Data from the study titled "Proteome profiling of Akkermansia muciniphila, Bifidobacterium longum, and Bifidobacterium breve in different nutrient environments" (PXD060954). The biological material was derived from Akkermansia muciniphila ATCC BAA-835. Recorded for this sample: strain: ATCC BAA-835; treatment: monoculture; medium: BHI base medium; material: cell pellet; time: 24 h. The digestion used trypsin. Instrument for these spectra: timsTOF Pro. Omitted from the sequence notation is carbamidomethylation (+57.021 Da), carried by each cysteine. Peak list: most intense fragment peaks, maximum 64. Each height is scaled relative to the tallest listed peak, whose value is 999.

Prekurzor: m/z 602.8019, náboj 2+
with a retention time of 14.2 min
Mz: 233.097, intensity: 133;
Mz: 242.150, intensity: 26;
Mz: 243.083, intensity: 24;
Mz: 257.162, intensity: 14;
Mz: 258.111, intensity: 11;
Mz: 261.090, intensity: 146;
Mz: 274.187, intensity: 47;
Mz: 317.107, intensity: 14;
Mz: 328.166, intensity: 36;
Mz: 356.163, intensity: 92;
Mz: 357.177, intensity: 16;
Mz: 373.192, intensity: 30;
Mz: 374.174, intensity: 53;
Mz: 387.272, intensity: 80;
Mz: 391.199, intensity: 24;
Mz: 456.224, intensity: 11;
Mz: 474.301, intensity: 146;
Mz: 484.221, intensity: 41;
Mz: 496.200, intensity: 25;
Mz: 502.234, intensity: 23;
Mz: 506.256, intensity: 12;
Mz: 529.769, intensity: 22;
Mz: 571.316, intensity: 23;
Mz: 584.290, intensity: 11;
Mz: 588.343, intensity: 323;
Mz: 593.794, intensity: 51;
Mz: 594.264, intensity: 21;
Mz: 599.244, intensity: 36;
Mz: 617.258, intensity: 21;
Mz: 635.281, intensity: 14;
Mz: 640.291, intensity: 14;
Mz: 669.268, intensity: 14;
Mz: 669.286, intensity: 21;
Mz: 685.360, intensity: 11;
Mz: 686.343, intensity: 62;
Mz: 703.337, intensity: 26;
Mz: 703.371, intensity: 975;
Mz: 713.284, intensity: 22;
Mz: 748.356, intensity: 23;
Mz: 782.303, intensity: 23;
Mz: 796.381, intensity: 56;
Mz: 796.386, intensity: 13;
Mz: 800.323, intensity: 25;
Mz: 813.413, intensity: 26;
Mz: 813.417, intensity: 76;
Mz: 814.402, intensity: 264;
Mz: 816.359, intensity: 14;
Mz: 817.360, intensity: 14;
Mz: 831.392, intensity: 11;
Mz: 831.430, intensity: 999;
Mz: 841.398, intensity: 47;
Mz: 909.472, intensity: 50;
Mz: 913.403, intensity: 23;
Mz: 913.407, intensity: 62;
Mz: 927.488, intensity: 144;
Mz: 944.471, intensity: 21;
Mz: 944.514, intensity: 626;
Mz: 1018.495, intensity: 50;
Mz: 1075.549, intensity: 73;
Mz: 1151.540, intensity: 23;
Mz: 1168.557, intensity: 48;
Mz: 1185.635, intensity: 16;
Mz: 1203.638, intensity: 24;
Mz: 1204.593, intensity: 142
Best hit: EMLQDNSLVR 99%
Modifications: none | Theoretical neutral mass: 1203.5918 Da | Precursor mass error: -2.1 ppm | Bonds covered: 8 of 9 | Organism: Akkermansia muciniphila | Residues whose order the peaks leave open: V9-R10
Annotation: 233.097 (a2), 242.150 (internal LQ), 243.083 (b2-18), 257.162 (y2-17), 261.090 (b2), 274.187 (y2), 317.107 (internal DNS), 356.163 (b3-18), 357.177 (internal LQD), 373.192 (internal MLQ), 374.174 (b3), 387.272 (y3), 474.301 (y4), 484.221 (b4-18), 502.234 (b4), 529.769 (y9-17^2), 571.316 (y5-17), 588.343 (y5), 593.794 (precursor-18^2), 599.244 (b5-18), 617.258 (b5), 685.360 (y6-18), 686.343 (y6-17), 703.371 (y6), 713.284 (b6-18), 800.323 (b7-18), 813.417 (y7-18), 814.402 (y7-17), 831.430 (y7), 913.407 (b8-18), 927.488 (y8-17), 944.514 (y8), 1075.549 (y9), 1204.593 (precursor)